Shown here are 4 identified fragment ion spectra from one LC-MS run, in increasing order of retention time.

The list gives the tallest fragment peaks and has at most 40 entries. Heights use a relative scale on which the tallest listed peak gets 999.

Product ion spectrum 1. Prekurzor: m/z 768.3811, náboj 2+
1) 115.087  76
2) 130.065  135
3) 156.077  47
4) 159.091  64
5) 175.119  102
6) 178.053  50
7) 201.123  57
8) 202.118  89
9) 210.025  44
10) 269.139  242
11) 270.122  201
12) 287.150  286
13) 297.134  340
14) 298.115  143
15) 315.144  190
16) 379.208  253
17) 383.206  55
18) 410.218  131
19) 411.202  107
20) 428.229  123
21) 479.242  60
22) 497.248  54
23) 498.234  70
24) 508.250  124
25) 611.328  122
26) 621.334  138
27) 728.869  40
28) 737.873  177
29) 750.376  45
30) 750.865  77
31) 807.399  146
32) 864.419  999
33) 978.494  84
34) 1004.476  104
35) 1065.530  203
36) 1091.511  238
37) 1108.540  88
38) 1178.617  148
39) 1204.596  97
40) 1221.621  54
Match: QWLSR[+0.9840]GGEIEGFR
Probability correct: 99%
Chemical formula: C68H102N20O21
Mass error: -3.4 ppm
Explained intensity: 68%
From protein: Transforming growth factor beta-1 proprotein (TGFB1, P01137)
Species: Homo sapiens
Measured neutral mass: 1534.748 Da
Order not shown by the fragments: Q1-W2, S4-R5, G11-F12
Identified fragments:
175.119  y(1)
379.208  y(3)
508.250  y(4)
621.334  y(5)
750.376  y(6)
807.399  y(7)
864.419  y(8)
1108.540  y(10)
1221.621  y(11)
315.144  b(2)
428.229  b(3)
1004.476  y(9)-NH3
1091.511  y(10)-NH3
1204.596  y(11)-NH3
297.134  b(2)-H2O
298.115  b(2)-NH3
410.218  b(3)-H2O
411.202  b(3)-NH3
497.248  b(4)-H2O
498.234  b(4)-NH3
287.150  a(2)
201.123  internal-LS
159.091  imm. W

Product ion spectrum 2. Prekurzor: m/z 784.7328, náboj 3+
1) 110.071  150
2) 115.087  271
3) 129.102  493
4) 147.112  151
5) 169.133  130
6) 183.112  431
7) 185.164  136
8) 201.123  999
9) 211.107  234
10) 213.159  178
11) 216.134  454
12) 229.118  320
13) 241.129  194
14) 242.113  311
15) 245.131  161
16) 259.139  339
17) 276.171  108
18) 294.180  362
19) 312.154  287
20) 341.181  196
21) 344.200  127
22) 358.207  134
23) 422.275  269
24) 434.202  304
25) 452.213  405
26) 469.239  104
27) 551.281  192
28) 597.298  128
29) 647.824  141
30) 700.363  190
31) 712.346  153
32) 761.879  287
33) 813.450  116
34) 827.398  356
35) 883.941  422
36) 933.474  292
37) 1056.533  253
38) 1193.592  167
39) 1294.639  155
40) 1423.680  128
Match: EVTR[+0.9840]VLMVETHNEIYDKFK
Probability correct: 99%
Chemical formula: C105H166N26O33S
Mass error: -2.8 ppm
Explained intensity: 74%
From protein: Transforming growth factor beta-1 proprotein (TGFB1, P01137)
Species: Homo sapiens
Measured neutral mass: 2351.177 Da
Order not shown by the fragments: E1-V2, T3-R4, N12-E13, Y15-D16
Identified fragments:
147.112  y(1)
294.180  y(2)
422.275  y(3)
700.363  y(5)
813.450  y(6)
1056.533  y(8)
1193.592  y(9)
597.298  y(9)²⁺
1294.639  y(10)
647.824  y(10)²⁺
1423.680  y(11)
712.346  y(11)²⁺
761.879  y(12)²⁺
827.398  y(13)²⁺
883.941  y(14)²⁺
933.474  y(15)²⁺
229.118  b(2)
129.102  y(1)-H2O
276.171  y(2)-H2O
211.107  b(2)-H2O
312.154  b(3)-H2O
469.239  b(4)-H2O
201.123  a(2)
185.164  internal-VL-CO
213.159  internal-VL
241.129  internal-TR[+0.9840]-H2O
245.131  internal-LM
259.139  internal-TR[+0.9840]
344.200  internal-VLM
358.207  internal-VTR[+0.9840]
110.071  imm. H

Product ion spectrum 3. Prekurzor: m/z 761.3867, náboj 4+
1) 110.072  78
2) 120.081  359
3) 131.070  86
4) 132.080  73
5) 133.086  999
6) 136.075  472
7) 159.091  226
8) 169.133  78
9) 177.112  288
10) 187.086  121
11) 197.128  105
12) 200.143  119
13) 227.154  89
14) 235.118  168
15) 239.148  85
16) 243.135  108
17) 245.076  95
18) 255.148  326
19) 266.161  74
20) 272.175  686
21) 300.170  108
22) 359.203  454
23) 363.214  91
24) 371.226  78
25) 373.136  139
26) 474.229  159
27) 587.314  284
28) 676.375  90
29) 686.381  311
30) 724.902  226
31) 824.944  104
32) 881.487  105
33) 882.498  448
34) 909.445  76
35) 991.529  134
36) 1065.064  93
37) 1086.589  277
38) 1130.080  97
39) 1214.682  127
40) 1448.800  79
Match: WIQDEIEFGYIEAPHKGFPVVLDSPR
Probability correct: 99%
Chemical formula: C143H208N34O40
Mass error: -3.6 ppm
Explained intensity: 74%
From protein: Protein-arginine deiminase type-2 (PADI2, Q9Y2J8)
Species: Homo sapiens
Measured neutral mass: 3041.518 Da
Order not shown by the fragments: W1-I2, Q3-E7, G9-Y10, E12-A13, G17-F18, P19-V20, P25-R26
Identified fragments:
272.175  y(2)
359.203  y(3)
474.229  y(4)
587.314  y(5)
686.381  y(6)
882.498  y(8)
1086.589  y(10)
1214.682  y(11)
676.375  y(12)²⁺
1448.800  y(13)
724.902  y(13)²⁺
824.944  y(15)²⁺
881.487  y(16)²⁺
991.529  y(18)²⁺
1065.064  y(19)²⁺
300.170  b(2)
255.148  y(2)-NH3
169.133  internal-PV-CO
197.128  internal-PV
235.118  internal-PH
243.135  internal-EI
245.076  internal-DE
266.161  internal-HK
363.214  internal-PHK
373.136  internal-QDE
110.072  imm. H
120.081  imm. F
136.075  imm. Y
159.091  imm. W

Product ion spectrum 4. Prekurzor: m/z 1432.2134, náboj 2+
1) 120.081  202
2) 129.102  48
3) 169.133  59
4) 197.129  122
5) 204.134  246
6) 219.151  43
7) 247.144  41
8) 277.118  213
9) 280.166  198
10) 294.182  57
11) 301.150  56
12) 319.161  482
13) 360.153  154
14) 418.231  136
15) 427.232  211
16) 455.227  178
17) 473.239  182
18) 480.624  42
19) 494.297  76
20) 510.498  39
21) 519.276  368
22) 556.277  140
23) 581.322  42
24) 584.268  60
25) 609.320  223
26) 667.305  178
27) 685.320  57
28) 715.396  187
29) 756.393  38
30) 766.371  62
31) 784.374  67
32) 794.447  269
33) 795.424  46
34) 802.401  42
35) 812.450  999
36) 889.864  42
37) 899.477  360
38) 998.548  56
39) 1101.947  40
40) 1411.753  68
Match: EPLFESVTSLDSFGNLEVSPPVTVN[+0.9840]GK
Probability correct: 90%
Chemical formula: C128H199N29O45
Mass error: -1.8 ppm
Explained intensity: 72%
From protein: Protein-arginine deiminase type-2 (PADI2, Q9Y2J8)
Species: Homo sapiens
Measured neutral mass: 2862.412 Da
Order not shown by the fragments: E1-V7, T8-F13, G14-E17, P21-V22, G26-K27
Identified fragments:
204.134  y(2)
319.161  y(3)
418.231  y(4)
519.276  y(5)
715.396  y(7)
812.450  y(8)
899.477  y(9)
998.548  y(10)
1411.753  y(14)
802.401  b(7)
129.102  y(1)-H2O
301.150  y(3)-H2O
794.447  y(8)-H2O
795.424  y(8)-NH3
685.320  b(6)-H2O
784.374  b(7)-H2O
169.133  internal-PV-CO
197.129  internal-PV
277.118  internal-FE
294.182  internal-PPV
494.297  internal-PPVTV
609.320  internal-PPVTVN[+0.9840]
120.081  imm. F

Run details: The sample was obtained from Homo sapiens. The study examines whether PAD2 enzymatically citrullinates the latency-associated peptide (LAP) of TGF-beta1 and maps the modified arginines. LAP incubated with PAD2 is compared with LAP alone by LC-MS/MS, partly using inclusion-list acquisition. Recombinant LAP of TGF-beta1 incubated with or without PAD2, digested and analysed by LC-MS/MS on a Q Exactive, including inclusion-list targeted MS/MS runs. Recorded for this sample: material: recombinant latency-associated peptide of TGF-beta1; treatment: PAD2 citrullination. The peptides result from digestion with trypsin. Fragmentation was carried out by HCD.